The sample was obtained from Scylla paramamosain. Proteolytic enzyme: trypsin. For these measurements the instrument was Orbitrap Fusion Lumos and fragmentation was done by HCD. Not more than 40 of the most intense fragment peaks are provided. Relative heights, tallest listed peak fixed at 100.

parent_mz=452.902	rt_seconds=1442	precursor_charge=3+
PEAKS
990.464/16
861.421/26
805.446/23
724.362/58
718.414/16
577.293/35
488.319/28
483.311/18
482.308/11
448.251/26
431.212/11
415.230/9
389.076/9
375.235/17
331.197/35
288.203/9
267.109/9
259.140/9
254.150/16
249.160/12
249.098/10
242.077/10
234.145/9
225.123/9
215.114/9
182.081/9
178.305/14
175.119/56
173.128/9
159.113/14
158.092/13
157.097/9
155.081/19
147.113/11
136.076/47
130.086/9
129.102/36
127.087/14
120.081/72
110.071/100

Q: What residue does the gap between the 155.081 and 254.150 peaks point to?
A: For a gap of 99.069, the match is valine (V), with residue mass 99.068.

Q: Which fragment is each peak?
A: 175.12 is y1+, 448.25 is y4+, 577.29 is y5+, 724.36 is y6+, 861.42 is y7+, 431.21 is y7++, 990.46 is y8+, 155.08 is b2+, 254.15 is b3+, 158.09 is y1-NH3+, 259.14 is y2-NH3+, 127.09 is a2+, 129.10 is internal GV-CO, 157.10 is internal GV, 249.10 is internal EH-H2O, 267.11 is internal EH, 110.07 is imm(H), 120.08 is imm(F)

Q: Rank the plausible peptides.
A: PGVLEHFETATR [confident]